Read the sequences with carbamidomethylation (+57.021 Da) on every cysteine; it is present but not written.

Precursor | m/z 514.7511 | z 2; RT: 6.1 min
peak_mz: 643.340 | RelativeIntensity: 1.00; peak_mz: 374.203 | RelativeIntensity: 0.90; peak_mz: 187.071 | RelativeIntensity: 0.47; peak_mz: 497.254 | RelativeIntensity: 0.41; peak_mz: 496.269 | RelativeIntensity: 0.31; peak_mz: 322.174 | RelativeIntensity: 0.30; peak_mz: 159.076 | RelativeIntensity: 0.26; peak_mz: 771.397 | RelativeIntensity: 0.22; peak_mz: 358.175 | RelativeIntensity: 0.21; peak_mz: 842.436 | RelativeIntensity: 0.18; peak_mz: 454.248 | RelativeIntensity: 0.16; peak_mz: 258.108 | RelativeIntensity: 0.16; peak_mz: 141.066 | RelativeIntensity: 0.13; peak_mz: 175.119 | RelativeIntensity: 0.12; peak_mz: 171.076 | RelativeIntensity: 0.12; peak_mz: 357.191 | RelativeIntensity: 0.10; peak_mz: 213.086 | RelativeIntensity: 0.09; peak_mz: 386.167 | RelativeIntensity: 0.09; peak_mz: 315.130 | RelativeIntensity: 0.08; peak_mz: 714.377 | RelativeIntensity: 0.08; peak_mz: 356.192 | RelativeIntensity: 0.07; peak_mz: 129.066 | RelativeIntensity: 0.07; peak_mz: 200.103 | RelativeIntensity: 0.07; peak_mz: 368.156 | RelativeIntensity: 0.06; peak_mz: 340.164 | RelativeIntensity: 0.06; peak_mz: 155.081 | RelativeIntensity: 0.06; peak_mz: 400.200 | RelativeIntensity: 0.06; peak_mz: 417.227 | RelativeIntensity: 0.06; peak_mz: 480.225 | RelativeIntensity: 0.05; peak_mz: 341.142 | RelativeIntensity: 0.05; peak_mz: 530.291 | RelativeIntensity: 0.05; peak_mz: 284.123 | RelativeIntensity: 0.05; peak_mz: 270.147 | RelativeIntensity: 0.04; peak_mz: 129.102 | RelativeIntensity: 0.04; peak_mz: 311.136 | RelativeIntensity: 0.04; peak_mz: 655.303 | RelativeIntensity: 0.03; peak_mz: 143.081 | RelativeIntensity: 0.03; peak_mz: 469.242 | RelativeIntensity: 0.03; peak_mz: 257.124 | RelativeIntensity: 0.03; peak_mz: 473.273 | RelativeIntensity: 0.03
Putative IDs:
1) GEAGAP[Oxidation]GVP[Oxidation]GGK, 75%
Explained peaks: 643.340 y7+, 374.203 y4+, 187.071 b2+, 322.174 y7++, 159.076 a2+, 771.397 y9+, 842.436 y10+, 258.108 b3+, 171.076 int P[Oxidation]G, 386.167 b5+, 315.130 b4+, 714.377 y8+, 356.192 y4-H2O+, 129.066 int AG, 200.103 int AGA, 368.156 b5-H2O+, 530.291 y6+, 270.147 int P[Oxidation]GV, 129.102 y1-H2O+, 655.303 b8+, 143.081 int P[Oxidation]G-CO, 473.273 y5+

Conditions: The specimen is from Rattus norvegicus. The study profiles the proteins in two decellularized rat-derived scaffolds to judge their capacity to induce vascular regeneration as vascular grafts. It compares a decellularized polycaprolactone fiber skeleton reinforced biotube with decellularized thoracic artery using label-free proteomics. Sample details: material: decellularized polycaprolactone fiber reinforced biotube. Protein cleavage by trypsin. Instrument used: Orbitrap Fusion. Fragmentation used: HCD.